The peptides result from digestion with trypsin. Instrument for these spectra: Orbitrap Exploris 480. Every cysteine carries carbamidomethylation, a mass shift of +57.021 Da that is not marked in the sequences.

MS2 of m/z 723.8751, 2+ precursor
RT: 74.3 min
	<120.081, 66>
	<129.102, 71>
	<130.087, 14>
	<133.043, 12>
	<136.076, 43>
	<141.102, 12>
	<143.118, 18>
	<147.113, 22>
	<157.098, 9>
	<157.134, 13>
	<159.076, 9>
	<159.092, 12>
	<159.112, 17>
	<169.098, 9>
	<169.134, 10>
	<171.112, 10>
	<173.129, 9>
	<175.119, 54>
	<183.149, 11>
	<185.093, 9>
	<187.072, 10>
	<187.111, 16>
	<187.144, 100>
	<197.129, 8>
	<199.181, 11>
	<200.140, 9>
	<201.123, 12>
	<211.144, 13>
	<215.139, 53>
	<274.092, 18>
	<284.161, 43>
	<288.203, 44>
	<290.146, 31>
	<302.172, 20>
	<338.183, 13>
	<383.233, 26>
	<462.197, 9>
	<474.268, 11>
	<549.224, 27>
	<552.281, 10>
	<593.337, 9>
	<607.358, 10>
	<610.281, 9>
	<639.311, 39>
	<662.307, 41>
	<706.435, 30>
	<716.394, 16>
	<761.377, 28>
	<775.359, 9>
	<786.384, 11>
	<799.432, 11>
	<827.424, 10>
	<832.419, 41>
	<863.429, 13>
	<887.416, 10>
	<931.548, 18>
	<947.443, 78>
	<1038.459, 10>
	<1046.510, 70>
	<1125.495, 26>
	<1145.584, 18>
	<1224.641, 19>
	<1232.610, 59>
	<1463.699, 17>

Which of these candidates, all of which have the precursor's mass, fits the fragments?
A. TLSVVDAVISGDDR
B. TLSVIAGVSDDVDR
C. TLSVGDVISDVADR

The answer is A, TLSVVDAVISGDDR. b and y ion matches: 13 for A, 7 for B and 8 for C.

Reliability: 0.99
Ion assignments:
- int AV-CO, 143.118
- int DA-CO, 159.076
- int AV, 171.112
- int LS-CO, 173.129
- y1, 175.119
- int DA, 187.072
- a2, 187.144
- b2-H2O, 197.129
- int LS, 201.123
- b2, 215.139
- b3-H2O, 284.161
- y2, 290.146
- b3, 302.172
- b4-H2O, 383.233
- y4, 462.197
- y5, 549.224
- y6, 662.307
- y7, 761.377
- y8, 832.419
- y9, 947.443
- y10, 1046.510
- y11, 1145.584
- y12, 1232.610
Another precursor seems to contribute: LKDADAVNFNSMM(ox)EIADLR (3+, m/z 723.68): y2 288.203, y4 474.268, y6 716.394, b8 827.424, y7 863.429